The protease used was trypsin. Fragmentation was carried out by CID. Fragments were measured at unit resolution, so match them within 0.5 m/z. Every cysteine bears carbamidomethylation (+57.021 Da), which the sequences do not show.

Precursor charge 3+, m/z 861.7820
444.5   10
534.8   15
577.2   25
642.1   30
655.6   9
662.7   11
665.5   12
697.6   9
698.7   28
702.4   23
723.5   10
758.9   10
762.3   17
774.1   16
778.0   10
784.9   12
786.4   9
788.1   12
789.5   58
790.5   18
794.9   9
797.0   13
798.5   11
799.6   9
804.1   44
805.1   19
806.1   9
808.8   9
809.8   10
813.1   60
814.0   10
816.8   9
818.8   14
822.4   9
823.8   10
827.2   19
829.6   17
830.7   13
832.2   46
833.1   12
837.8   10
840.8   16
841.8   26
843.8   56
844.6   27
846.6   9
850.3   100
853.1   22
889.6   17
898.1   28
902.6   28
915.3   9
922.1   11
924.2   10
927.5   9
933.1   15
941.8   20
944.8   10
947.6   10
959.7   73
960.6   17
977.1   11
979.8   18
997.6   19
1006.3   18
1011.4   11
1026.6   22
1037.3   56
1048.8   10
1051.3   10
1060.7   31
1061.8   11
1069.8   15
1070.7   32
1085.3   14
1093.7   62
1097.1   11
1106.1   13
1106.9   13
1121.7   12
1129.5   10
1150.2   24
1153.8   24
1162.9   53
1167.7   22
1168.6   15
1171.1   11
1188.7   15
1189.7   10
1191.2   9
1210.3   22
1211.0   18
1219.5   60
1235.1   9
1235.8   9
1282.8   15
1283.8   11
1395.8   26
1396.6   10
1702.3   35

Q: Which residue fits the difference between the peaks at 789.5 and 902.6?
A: The gap amounts to 113.1; the matching residue is leucine or isoleucine (L/I) at residue mass 113.1.

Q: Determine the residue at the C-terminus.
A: K, lysine.

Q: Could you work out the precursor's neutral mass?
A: 2582.324 Da, which is the difference m/z − 1.00728 multiplied by 3.

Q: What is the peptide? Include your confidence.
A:
1) ALLDHEQFNVDIQTGLSEEALIK	99%

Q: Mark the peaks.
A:
mz,ion
959.7,y9
813.1,b14++
1219.5,b22++
789.5,y7
1162.9,b21++
804.1,b14-H2O++
1070.7,b19++
1060.7,y10
642.1,b11++
902.6,y8
698.7,b12++
898.1,b16++
841.8,b15++
1395.8,b12
1153.8,b21-H2O++
702.4,y6
1167.7,b10
1210.3,b22-H2O++
941.8,b17++
1006.3,b18++
790.5,y7 M+1
960.6,y9 M+1
1188.7,y11
1168.6,b10 M+1
1106.1,b20++
1061.8,y10 M+1
1097.1,b20-H2O++
444.5,y4
1189.7,y11 M+1
1396.6,b12 M+1